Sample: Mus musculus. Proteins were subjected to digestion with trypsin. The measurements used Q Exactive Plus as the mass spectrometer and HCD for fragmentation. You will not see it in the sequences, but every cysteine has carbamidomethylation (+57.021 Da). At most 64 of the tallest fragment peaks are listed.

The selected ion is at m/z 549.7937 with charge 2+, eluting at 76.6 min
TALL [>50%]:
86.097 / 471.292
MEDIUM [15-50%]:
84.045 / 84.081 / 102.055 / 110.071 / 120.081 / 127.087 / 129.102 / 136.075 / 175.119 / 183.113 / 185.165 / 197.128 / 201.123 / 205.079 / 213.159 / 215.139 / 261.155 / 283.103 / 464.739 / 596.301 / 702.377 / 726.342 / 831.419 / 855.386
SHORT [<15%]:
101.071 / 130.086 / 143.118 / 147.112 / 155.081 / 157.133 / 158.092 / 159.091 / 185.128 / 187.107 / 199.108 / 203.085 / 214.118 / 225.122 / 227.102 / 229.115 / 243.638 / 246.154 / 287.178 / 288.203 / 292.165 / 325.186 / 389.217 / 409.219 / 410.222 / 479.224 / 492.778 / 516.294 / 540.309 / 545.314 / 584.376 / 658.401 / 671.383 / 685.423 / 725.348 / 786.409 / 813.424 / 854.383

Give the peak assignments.
175.119 = y1, 288.203 = y2, 702.377 = y6, 831.419 = y7, 464.739 = y8^2, 158.092 = y1-17, 143.118 = a2, 84.045 = immonium E-18, 86.097 = immonium L/I, 102.055 = immonium E

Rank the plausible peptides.
- LGPEGEDLIR [99%]

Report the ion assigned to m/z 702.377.
m/z 702.377 = y6; the last 6 residues (GEDLIR), charge 1+.